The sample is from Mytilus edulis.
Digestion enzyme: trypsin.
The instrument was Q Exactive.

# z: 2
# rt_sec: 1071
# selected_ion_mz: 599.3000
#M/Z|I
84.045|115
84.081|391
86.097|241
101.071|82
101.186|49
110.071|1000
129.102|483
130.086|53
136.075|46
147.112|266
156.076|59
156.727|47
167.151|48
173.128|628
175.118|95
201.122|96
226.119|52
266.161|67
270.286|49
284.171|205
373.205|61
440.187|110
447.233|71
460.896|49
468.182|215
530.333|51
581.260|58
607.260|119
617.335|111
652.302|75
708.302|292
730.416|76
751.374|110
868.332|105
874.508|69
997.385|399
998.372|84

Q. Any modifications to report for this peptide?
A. Nope.

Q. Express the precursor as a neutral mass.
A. The calculation (m/z − 1.00728) × 2 returns 1196.585 Da.

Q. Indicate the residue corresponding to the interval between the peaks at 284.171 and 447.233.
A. The separation is 163.062, consistent with tyrosine (Y) at residue mass 163.063.

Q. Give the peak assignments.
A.
147.112 y1 +K
284.171 y2 +H
447.233 y3 +Y
617.335 y5 +AV
730.416 y6 +I
468.182 b4
581.260 b5 +I
652.302 b6 +A
751.374 b7 +V
129.102 y1-H2O
130.086 y1-NH3
266.161 y2-H2O
440.187 a4
84.045 Q-NH3 immonium
84.081 K-NH3 immonium
86.097 L/I immonium
101.071 Q immonium
110.071 H immonium
136.075 Y immonium

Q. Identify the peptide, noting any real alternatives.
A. DSQHIAVYHK, probability 0.90

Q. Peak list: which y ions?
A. y1, y2, y3, y5 and y6.

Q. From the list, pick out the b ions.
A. b4, b5, b6 and b7.

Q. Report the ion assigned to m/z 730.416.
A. m/z 730.416, ion y6, the last 6 residues (IAVYHK), charge 1+.